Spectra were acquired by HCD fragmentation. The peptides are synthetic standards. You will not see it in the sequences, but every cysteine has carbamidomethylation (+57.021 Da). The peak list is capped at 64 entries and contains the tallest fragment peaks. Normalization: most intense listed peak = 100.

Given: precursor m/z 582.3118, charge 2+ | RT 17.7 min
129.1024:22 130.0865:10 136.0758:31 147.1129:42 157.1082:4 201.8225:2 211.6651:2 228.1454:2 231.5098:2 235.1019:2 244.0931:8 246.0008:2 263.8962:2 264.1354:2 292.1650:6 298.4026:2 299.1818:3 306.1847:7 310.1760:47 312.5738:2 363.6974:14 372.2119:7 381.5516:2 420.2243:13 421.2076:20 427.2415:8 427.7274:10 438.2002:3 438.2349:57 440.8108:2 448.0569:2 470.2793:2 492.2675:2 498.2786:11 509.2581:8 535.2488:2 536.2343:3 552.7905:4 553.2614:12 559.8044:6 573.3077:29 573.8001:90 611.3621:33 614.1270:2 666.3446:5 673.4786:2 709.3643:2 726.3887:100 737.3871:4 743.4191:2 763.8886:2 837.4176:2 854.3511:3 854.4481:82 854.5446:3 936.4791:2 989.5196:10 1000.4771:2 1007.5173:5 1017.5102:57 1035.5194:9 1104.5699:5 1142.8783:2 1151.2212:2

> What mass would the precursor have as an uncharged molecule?
1162.609 Da, calculated as (m/z − 1.00728) × 2.

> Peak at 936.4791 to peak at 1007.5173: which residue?
Gap: 71.0382 | Match: alanine (A) | Residue mass: 71.0371

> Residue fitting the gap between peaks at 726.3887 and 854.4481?
Observed difference: 128.0594. Matching residue: glutamine (Q). Residue mass: 128.0586.

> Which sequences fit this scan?
RAAQALDQYK, 99%

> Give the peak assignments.
129.1024 [y1-H2O] | 130.0865 [y1-NH3] | 136.0758 [immonium Y] | 147.1129 [y1] | 228.1454 [b2] | 244.0931 [internal-DQ] | 292.1650 [y2-H2O] | 299.1818 [b3] | 306.1847 [b6++] | 310.1760 [y2] | 363.6974 [b7++] | 420.2243 [y3-H2O] | 421.2076 [y3-NH3] | 427.2415 [b4] | 427.7274 [b8++] | 438.2349 [y3] | 498.2786 [b5] | 509.2581 [b9++] | 535.2488 [y4-H2O] | 536.2343 [y4-NH3] | 553.2614 [y4] | 573.3077 [precursor-H2O++] | 573.8001 [precursor-NH3++] | 611.3621 [b6] | 666.3446 [y5] | 709.3643 [b7-NH3] | 726.3887 [b7] | 737.3871 [y6] | 837.4176 [b8-NH3] | 854.4481 [b8] | 936.4791 [y8] | 989.5196 [a9] | 1000.4771 [b9-NH3] | 1007.5173 [y9] | 1017.5102 [b9]

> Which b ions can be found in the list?
b2, b3, b4, b5, b6, b7, b8 and b9.

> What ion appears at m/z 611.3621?
m/z 611.3621 is identified as b6, representing the first 6 residues (RAAQAL), charge 1+.

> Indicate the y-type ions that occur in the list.
y1, y2, y3, y4, y5, y6, y8 and y9.